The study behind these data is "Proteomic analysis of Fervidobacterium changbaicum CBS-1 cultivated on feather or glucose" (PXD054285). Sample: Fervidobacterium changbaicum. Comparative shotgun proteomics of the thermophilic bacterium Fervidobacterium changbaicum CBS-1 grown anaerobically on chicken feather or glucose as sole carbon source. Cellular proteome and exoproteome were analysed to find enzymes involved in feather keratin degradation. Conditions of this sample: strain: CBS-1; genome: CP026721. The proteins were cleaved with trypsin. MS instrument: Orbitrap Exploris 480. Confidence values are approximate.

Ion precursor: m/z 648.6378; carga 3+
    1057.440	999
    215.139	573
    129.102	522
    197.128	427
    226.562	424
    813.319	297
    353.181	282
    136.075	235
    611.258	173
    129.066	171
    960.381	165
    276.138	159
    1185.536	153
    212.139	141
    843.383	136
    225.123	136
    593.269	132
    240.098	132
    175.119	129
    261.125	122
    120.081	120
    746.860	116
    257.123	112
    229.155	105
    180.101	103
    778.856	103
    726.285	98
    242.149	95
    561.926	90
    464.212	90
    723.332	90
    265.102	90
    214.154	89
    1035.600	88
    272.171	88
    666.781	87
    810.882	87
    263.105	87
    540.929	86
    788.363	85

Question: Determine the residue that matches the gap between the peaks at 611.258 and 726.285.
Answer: Gap 115.027: aspartate (D), residue mass 115.027.

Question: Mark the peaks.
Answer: 175.119 (y1) | 611.258 (y4) | 726.285 (y5) | 813.319 (y6) | 960.381 (y7) | 1057.440 (y8) | 1185.536 (y9) | 593.269 (y9^2) | 666.781 (y10^2) | 723.332 (y11^2) | 778.856 (y12-NH3^2) | 225.123 (b2-H2O) | 353.181 (b3-H2O) | 215.139 (a2) | 214.154 (internal IQ-CO) | 242.149 (internal IQ) | 257.123 (internal QQ) | 261.125 (internal IM(+15.99)) | 276.138 (internal M(+15.99)K) | 120.081 (imm(F))

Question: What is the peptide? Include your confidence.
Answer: EIQQIM(+15.99)KPFSDEC(+57.02)FR, probability 99%